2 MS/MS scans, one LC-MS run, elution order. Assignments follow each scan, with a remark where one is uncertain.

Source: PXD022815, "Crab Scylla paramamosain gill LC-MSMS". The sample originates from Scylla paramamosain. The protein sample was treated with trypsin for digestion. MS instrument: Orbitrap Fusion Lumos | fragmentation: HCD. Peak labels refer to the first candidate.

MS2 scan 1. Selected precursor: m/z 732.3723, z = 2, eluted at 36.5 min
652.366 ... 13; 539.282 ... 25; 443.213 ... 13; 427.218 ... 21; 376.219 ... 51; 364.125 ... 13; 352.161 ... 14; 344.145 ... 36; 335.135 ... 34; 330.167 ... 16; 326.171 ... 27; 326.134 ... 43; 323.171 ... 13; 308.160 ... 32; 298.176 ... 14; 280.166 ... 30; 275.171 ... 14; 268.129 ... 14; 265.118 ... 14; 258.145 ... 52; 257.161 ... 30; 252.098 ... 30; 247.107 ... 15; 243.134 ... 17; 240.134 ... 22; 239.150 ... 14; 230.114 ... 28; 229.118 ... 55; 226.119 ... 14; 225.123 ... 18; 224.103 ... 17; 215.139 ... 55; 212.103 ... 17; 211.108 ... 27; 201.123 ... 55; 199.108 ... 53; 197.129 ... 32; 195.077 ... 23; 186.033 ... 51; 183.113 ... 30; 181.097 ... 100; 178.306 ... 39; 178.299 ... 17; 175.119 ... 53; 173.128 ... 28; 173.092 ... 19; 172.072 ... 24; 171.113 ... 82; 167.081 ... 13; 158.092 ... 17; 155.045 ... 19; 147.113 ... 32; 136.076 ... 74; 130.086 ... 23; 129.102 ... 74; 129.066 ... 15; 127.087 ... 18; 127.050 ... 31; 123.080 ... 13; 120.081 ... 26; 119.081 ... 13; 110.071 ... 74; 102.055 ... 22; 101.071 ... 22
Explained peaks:
y1 147.113
y2 275.171
y3 376.219
y4 539.282
y5 652.366
b2 172.072
y1-18 129.102
y1-17 130.086
y2-18 257.161
y2-17 258.145
b2-17 155.045
b3-17 252.098
b4-18 352.161
Imm-Q 101.071
Imm-E 102.055
Imm-Y 136.076
What it could be:
  GNPTVEVDLYTQK [highly likely, 95%]
Elemental formula: C64H102N16O23 | Calculated mass: 1462.7304 Da | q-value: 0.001

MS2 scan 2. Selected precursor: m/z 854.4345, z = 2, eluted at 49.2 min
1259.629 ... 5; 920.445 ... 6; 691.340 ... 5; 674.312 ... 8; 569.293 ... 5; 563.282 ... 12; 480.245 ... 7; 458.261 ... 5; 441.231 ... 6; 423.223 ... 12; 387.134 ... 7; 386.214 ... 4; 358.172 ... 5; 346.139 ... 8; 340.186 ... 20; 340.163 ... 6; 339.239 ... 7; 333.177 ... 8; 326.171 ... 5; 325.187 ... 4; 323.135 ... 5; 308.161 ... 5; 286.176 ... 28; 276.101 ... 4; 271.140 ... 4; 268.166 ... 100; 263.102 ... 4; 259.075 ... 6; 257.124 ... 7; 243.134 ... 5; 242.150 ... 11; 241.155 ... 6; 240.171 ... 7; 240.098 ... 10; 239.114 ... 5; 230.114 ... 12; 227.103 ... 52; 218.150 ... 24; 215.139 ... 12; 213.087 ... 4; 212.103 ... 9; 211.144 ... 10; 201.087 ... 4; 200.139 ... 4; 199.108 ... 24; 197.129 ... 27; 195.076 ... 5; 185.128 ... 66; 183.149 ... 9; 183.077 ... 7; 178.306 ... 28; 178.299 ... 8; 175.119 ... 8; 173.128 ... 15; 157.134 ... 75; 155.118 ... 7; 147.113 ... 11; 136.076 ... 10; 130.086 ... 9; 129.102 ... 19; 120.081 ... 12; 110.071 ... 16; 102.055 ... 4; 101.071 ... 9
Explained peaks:
y1 147.113
y2 218.150
y3 333.177
y4 480.245
b2 185.128
b3 286.176
y1-18 129.102
y1-17 130.086
y2-18 200.139
y5-64 563.282
y6-64 691.340
y8-64 920.445
y11-64 1259.629
b3-18 268.166
a2 157.134
internal VPE-18 308.161
internal VPE 326.171
internal TQQ-18 340.163
internal PEL 340.186
internal TQQ 358.172
internal PELT 441.231
internal PELTQ 569.293
Imm-Q 101.071
Imm-E 102.055
Imm-F 120.081
What it could be:
  ALTVPELTQQM[Oxidation]FDAK [more likely than not, 80%]